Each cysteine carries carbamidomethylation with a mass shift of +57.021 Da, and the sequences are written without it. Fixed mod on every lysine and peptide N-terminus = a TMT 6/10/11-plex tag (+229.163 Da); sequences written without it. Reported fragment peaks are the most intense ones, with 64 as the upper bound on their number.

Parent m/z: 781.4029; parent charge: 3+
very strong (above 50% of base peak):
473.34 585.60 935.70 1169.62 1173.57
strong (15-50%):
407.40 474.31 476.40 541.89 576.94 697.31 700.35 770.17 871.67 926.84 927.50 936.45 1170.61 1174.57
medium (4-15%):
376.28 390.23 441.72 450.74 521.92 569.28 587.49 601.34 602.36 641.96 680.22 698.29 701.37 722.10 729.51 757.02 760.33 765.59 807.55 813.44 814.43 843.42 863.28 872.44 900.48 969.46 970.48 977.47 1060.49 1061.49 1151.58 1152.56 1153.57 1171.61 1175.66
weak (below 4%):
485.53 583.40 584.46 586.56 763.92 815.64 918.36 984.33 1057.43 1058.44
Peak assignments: y1 = 376.28; y2 = 473.34; y3 = 601.34; y4 = 729.51; y5 = 843.42; y8 = 1169.62; y8²⁺ = 585.60; y9²⁺ = 641.96; y10²⁺ = 722.10; y11²⁺ = 765.59; b1 = 390.23; b5 = 700.35; b6 = 813.44; b6²⁺ = 407.40; b7 = 900.48; b7²⁺ = 450.74; b8 = 1060.49; b9 = 1173.57; b9²⁺ = 587.49; b13²⁺ = 807.55; b15²⁺ = 935.70; y8-H2O = 1151.58; y8-NH3 = 1152.56; b8-H2O²⁺ = 521.92; y13²⁺ or b14²⁺ = 871.67; y2 M+1 = 474.31; y3 M+1 = 602.36; b5 M+1 = 701.37; b8 M+1 = 1061.49; y8-NH3 M+1 = 1153.57; y8 M+1 = 1170.61; b9 M+1 = 1174.57
Proposed sequence: CPGGVLSCIPDNNQQPK
Confidence: high, 99%
Modified residues: only the fixed ones
Theoretical neutral mass: 2341.1924 Da
Precursor error: -2.4 ppm
Intensity explained: 70%
Backbone bonds with an ion: 11 of 16
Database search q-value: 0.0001
Protein match: A-kinase anchor protein 17A (AKAP17A, Q02040)
Location: 542-558
Protein's organism: Homo sapiens
Measured neutral mass: 2341.187 Da

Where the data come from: Species of origin: Homo sapiens. Experimental condition: fraction: 5. Enzyme: trypsin. MS/MS on Orbitrap Fusion Lumos, fragmentation by CID. Fragment tolerance: 0.5 m/z.